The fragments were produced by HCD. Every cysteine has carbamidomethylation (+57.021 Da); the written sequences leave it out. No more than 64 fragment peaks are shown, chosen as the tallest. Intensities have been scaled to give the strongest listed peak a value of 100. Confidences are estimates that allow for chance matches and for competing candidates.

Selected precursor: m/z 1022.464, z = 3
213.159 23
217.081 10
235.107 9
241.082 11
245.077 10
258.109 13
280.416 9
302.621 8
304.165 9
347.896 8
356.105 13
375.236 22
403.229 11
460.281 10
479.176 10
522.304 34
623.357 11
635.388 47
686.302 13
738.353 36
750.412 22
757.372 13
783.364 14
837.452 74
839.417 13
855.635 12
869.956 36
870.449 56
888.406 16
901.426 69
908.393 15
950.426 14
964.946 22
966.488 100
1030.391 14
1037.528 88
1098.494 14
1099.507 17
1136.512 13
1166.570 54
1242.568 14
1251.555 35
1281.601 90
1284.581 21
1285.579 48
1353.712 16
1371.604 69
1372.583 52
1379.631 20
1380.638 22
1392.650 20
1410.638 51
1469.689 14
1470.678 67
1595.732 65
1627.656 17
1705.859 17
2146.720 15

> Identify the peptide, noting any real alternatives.
1) LVLDCHYPEDEVGQEDEAESDIFSIR, 0.99

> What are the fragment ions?
213.159: b(2)
217.081: internal ES
235.107: internal FS
245.077: internal ED
258.109: internal QE
375.236: y(3)
522.304: y(4)
635.388: y(5)
686.302: b(11)++
738.353: b(6)
750.412: y(6)
837.452: y(7)
901.426: b(7)
950.426: b(16)++
966.488: y(8)
1037.528: y(9)
1166.570: y(10)
1242.568: b(10)
1281.601: y(11)
1371.604: b(11)
1392.650: y(12)-H2O
1410.638: y(12)
1470.678: b(12)
1595.732: y(14)

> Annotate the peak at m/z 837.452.
m/z 837.452: y(7), the last 7 residues (SDIFSIR), charge 1+.